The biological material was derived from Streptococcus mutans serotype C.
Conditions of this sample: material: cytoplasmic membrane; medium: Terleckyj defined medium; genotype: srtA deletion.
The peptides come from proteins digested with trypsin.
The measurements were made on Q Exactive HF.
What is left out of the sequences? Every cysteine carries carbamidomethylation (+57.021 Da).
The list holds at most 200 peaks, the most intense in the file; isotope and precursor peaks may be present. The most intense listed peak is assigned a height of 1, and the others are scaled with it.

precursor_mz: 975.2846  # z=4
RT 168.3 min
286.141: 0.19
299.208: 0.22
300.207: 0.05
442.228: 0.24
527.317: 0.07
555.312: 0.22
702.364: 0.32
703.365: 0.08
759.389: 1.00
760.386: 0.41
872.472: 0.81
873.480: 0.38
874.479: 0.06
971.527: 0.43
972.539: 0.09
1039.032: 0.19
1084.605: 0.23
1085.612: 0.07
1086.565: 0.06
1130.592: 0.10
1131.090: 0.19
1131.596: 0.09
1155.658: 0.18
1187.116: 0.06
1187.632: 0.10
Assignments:
* 702.364 = y6
* 759.389 = y7 +G
* 872.472 = y8 +I
* 971.527 = y9 +V
* 1155.658 = y11 +AL
* 442.228 = b5
* 555.312 = b6 +I
* 527.317 = a6
* 286.141 = internal GID
* 703.365 = y6 13C
* 760.386 = y7 13C
* 873.480 = y8 13C
* 874.479 = y8 13C2
* 972.539 = y9 13C
Rank 1: GVGIDIPTVQTIAQEIKEVHDSGIEIALVIGGGNLWR
Certainty: 60%